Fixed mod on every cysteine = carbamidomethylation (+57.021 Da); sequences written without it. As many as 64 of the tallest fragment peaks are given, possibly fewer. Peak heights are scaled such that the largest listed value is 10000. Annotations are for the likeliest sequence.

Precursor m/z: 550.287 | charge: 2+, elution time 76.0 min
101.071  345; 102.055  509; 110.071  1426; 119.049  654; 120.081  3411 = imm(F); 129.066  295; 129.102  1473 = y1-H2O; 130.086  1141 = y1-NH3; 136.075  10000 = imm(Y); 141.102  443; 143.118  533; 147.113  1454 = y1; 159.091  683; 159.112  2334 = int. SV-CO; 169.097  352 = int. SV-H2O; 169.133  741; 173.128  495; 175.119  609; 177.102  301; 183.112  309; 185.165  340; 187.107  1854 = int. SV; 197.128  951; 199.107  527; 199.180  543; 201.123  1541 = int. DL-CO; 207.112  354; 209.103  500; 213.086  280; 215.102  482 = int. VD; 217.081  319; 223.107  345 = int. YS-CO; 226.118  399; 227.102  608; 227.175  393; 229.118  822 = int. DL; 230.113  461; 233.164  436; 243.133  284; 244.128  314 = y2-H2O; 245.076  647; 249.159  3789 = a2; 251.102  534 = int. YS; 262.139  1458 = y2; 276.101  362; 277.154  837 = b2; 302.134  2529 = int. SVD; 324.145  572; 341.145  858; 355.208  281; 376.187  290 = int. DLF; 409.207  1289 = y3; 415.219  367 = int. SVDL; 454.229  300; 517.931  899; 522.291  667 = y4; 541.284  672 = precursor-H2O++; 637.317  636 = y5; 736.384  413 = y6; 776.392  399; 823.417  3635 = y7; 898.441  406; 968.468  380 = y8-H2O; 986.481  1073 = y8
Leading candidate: IYSVDLFDK
Probability: 99%
Lower-ranked matches: none found
PTMs: none
Elemental formula: C52H78N10O16
Matched intensity: 70%
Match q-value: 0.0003
Source protein: Choline/Carnitine o-acyltransferase family protein (Bma-cpt-2, A0A4E9FGC1)
Position in protein: 249-257

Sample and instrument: Sample from Brugia malayi. Sample conditions: material: microfilariae; time: microfilariae; treatment: PNGase F deglycosylation in 18O water; extract: total tryptic peptides (no enrichment). Proteolysis was carried out with trypsin. Instrument: Q Exactive, HCD.